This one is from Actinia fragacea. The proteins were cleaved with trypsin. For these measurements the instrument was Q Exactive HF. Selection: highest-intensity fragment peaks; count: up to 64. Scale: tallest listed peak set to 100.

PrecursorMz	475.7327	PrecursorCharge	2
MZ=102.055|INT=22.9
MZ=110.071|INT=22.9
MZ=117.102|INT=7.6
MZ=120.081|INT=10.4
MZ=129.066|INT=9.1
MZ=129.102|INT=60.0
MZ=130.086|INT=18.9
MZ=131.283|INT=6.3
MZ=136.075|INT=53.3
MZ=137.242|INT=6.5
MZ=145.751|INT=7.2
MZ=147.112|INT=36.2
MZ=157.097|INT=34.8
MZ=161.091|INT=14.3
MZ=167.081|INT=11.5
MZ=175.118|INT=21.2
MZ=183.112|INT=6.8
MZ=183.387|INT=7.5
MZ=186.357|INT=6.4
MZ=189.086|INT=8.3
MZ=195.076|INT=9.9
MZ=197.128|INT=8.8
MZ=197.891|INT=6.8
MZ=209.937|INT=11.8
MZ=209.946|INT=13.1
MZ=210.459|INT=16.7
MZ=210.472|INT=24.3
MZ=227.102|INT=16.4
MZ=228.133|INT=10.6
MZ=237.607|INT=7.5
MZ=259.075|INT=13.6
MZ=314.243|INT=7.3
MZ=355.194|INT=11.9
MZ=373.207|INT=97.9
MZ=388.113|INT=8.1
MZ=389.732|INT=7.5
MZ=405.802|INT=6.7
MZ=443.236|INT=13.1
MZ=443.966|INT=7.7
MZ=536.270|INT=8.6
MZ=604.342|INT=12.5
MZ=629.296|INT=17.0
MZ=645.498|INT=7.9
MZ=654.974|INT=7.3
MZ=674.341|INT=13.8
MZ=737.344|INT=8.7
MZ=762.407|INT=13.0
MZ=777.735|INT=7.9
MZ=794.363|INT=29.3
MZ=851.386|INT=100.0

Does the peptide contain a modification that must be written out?
No modifications to list.

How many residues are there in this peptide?
Length: 10 residues.

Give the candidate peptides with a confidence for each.
* VGGGGSYPEK: 0.99

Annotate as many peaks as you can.
102.055 (imm(E)) | 129.102 (a2) | 130.086 (y1-NH3) | 136.075 (imm(Y)) | 147.112 (y1) | 157.097 (b2) | 227.102 (int PE) | 355.194 (y3-H2O) | 373.207 (y3) | 536.270 (y4) | 737.344 (y7) | 794.363 (y8) | 851.386 (y9)

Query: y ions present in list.
y1, y3, y4, y7, y8 and y9.

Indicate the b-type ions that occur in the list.
b2.

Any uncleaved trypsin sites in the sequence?
It has none.

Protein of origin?
Filamin-A-like (LOC116305872, A0A6P8IWE9, Actinia tenebrosa), residues 2725 to 2734.